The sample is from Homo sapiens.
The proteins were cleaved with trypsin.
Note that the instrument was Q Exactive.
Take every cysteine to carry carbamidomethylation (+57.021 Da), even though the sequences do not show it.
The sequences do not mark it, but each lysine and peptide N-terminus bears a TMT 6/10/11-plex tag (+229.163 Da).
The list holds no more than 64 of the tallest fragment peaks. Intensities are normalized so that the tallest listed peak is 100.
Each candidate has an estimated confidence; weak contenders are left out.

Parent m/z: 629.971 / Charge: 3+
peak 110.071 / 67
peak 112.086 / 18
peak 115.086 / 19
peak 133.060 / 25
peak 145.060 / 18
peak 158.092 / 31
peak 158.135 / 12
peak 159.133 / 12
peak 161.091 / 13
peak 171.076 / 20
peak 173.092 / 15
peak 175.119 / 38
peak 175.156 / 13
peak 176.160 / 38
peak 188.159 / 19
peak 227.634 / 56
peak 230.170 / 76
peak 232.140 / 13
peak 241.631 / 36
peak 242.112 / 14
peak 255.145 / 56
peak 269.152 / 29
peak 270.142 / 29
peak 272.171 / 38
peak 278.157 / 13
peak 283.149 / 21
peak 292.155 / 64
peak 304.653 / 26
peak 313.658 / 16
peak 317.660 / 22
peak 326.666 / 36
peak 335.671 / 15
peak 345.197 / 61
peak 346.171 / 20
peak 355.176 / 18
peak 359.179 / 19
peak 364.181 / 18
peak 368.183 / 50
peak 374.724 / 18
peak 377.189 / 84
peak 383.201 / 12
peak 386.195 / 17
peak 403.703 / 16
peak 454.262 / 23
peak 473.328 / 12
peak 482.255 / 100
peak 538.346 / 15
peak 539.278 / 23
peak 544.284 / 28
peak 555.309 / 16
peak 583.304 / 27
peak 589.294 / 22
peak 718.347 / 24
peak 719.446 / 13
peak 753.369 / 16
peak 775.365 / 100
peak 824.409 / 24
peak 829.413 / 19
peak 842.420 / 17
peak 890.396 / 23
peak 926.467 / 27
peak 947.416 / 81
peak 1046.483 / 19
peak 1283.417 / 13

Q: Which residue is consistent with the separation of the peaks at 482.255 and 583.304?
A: They sit 101.049 apart, and that matches threonine (T) (residue mass 101.048).

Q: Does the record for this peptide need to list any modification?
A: No reportable modification.

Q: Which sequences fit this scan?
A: DHTSTAVGDGSSGSQPR
Certainty: near certain
Alternatives: none

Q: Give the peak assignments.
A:
- y1, 175.119
- y2, 272.171
- y5, 544.284
- y7, 718.347
- y8, 775.365
- y9, 890.396
- y10, 947.416
- y11, 1046.483
- b1, 345.197
- b2, 482.255
- b2++, 241.631
- b3, 583.304
- b3++, 292.155
- b4++, 335.671
- b5++, 386.195
- b6, 842.420
- y1-NH3, 158.092
- y2-NH3, 255.145
- y3-NH3, 383.201
- b3-H2O++, 283.149
- b4-H2O++, 326.666
- b5-H2O, 753.369
- b5-H2O++, 377.189
- b6-H2O, 824.409
- a2, 454.262
- a3, 555.309
- int. GS, 145.060
- int. TA, 173.092
- imm H, 110.071
- imm R-NH3, 112.086
- tag ion, 230.170

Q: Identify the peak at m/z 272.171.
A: The ion at m/z 272.171 is y2, corresponding to the last 2 residues (PR), charge 1+.

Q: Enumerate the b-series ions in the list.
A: b1, b2, b3, b4, b5 and b6.

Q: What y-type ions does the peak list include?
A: y1, y2, y5, y7, y8, y9, y10 and y11.

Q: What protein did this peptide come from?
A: Exophilin-5 (EXPH5, Q8NEV8), residues 1466 to 1482.